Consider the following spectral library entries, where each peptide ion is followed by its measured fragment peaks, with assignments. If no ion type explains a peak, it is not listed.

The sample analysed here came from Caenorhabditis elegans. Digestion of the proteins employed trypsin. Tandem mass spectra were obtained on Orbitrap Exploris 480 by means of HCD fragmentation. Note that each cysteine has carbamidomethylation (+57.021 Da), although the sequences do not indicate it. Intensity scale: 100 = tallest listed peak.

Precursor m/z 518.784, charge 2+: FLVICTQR
120.080	98	immonium F
175.118	29	y1
233.163	85	a2
261.158	59	b2
360.226	8	b3
404.226	6	y3
564.250	42	y4
677.336	77	y5
776.404	100	y6
P(correct): 0.99

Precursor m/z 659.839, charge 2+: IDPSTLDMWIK
129.101	34	y1-H2O
147.112	48	y1
157.097	30	internal PS-CO
185.091	44	internal PS
201.121	50	a2
229.117	42	b2
545.783	100	y9^2+
577.313	27	y4
692.339	23	y5
805.415	28	y6
906.468	57	y7
993.506	76	y8
1090.562	70	y9
P(correct): 0.99

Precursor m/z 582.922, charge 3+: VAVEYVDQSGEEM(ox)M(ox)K
129.102	52	y1-H2O
136.075	35	immonium Y
143.117	80	a2
147.113	20	y1
171.112	100	b2
229.118	31	internal VE
244.092	43	internal DQ
265.117	19	internal EY-CO
270.181	19	b3
293.112	17	internal EY
300.155	34	internal AVE
392.180	29	internal VEY
399.222	41	b4
562.285	60	b5
570.219	28	y4
661.350	20	b6
692.288	43	y6-CH4SO
699.275	25	y5
756.287	56	y6
779.321	59	y7-CH4SO
843.322	57	y7
954.356	21	y8-NH3
1022.408	18	y9-CH4SO
P(correct): 0.99

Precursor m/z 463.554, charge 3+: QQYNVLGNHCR
136.075	59	immonium Y
175.120	14	y1
236.607	7	y3^2+
239.113	8	b2-H2O
240.096	28	b2-NH3
278.112	24	internal YN
313.627	7	y5-NH3^2+
322.139	25	y5^2+
335.150	12	y2
377.179	7	internal YNV
378.179	26	y9^3+
378.681	37	y6^2+
428.216	14	y7^2+
457.548	20	prec-H2O^3+
472.204	17	y3
476.718	8	y8-NH3^2+
485.236	14	y8^2+
516.212	31	b4-H2O
566.768	14	y9^2+
586.253	15	y4
615.284	27	b5-H2O
616.279	12	b5-NH3
626.246	10	y5-NH3
643.270	100	y5
756.353	45	y6
855.423	10	y7
P(correct): 0.99